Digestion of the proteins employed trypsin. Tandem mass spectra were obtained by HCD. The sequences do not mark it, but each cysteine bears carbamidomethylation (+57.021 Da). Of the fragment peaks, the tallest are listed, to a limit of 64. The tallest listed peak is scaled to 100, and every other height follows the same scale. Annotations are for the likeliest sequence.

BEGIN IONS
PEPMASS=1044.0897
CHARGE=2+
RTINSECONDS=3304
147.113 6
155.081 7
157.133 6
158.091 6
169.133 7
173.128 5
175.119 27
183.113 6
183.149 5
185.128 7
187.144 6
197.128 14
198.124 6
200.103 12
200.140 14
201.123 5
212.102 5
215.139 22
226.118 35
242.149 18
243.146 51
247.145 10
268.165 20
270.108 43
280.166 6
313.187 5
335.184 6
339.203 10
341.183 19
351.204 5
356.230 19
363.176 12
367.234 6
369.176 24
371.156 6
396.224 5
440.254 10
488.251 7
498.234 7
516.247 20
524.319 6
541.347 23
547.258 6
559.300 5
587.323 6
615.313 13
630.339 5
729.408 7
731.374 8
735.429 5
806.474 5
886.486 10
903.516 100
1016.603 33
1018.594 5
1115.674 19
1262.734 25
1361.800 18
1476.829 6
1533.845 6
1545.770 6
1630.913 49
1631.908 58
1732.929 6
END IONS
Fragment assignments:
m/z 903.516: y9
m/z 1631.908: y16 isotope
m/z 243.146: b2
m/z 1630.913: y16
m/z 270.108: int PGD
m/z 226.118: b2-NH3
m/z 1016.603: y10
m/z 175.119: y1
m/z 1262.734: y12
m/z 369.176: int PGDV
m/z 541.347: y5
m/z 215.139: int LT
m/z 268.165: int PVA
m/z 516.247: int PGDVF
m/z 1115.674: y11
m/z 356.230: b3
m/z 1361.800: y13
m/z 197.128: int PV
m/z 615.313: int PGDVFV
m/z 363.176: int PAGH
m/z 247.145: int VF
m/z 440.254: b4-NH3
m/z 886.486: y9-NH3
m/z 339.203: b3-NH3
m/z 155.081: int PG
m/z 169.133: int PV-CO
m/z 187.144: int LT-CO
m/z 367.234: int PVAV
m/z 524.319: y5-NH3
m/z 1476.829: y14
m/z 1533.845: y15
m/z 371.156: int TPGD
m/z 158.091: y1-NH3
m/z 735.429: y7
m/z 559.300: int PAGHPV
m/z 806.474: y8
Matches:
#1 AK[+43.0058]LTPGDVFVIPAGHPVAVR | 75%
#2 [+43.0058]-AKLTPGDVFVIPAGHPVAVR | 10%
The doubt is over which residue is modified.
Observed mass: 2086.165 Da